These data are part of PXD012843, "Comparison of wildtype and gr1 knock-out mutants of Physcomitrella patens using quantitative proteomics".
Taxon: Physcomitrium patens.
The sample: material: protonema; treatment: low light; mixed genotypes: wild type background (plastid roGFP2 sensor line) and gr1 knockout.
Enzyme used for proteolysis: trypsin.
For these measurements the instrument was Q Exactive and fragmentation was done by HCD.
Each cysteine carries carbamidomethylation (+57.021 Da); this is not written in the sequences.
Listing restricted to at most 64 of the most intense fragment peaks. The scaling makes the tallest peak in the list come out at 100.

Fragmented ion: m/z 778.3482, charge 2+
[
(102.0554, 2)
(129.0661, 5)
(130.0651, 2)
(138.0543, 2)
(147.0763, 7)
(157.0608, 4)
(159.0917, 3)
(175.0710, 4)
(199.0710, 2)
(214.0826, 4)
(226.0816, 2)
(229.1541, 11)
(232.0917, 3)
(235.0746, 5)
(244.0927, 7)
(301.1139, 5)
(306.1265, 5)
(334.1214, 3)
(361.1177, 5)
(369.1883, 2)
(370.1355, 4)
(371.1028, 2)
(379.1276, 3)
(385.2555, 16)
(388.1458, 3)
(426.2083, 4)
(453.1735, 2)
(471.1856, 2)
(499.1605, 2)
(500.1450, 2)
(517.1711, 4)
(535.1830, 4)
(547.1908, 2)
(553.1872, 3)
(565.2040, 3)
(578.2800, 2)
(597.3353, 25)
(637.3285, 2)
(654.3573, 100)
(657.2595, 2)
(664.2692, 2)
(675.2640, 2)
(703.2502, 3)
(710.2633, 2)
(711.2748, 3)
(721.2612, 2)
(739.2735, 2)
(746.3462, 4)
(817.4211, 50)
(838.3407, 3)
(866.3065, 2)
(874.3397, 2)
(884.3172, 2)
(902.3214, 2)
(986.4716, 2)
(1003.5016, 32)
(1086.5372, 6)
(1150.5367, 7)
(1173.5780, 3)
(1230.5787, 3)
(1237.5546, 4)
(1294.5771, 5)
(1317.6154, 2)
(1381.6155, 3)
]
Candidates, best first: {"SSSGSM[Oxidation]WYGPDRPL": "99%"}
Calculated monoisotopic mass: 1554.6773 Da
Precursor mass error: +2.9 ppm
Share of listed intensity explained: 85%
Protein: Chlorophyll a-b binding protein, chloroplastic (LOC112296073, A0A2K1IZ77)
Protein positions: 84-97
Species: Physcomitrium patens
Residues whose order the peaks leave open: P10-D11, P13-L14
Fragment matches: 147.0763 = a2, 157.0608 = b2-H2O, 159.0917 = immonium W, 175.0710 = b2, 214.0826 = internal SSG-H2O, 229.1541 = y2, 232.0917 = internal SSG, 235.0746 = internal SM[Oxidation], 244.0927 = b3-H2O, 301.1139 = b4-H2O, 306.1265 = internal M[Oxidation]W-CO, 334.1214 = internal M[Oxidation]W, 369.1883 = internal PDR, 379.1276 = internal SGSM[Oxidation], 385.2555 = y3, 388.1458 = b5-H2O, 426.2083 = internal GPDR, 535.1830 = b6-H2O, 553.1872 = b6, 597.3353 = y5, 637.3285 = y6-NH3, 654.3573 = y6, 664.2692 = b12++, 711.2748 = a7, 721.2612 = b7-H2O, 739.2735 = b7, 746.3462 = p-CH4SO++, 817.4211 = y7, 838.3407 = b8-CH4SO, 874.3397 = a8, 884.3172 = b8-H2O, 902.3214 = b8, 986.4716 = y8-NH3, 1003.5016 = y8, 1086.5372 = y9-CH4SO, 1150.5367 = y9, 1237.5546 = y10, 1294.5771 = y11, 1317.6154 = y12-CH4SO, 1381.6155 = y12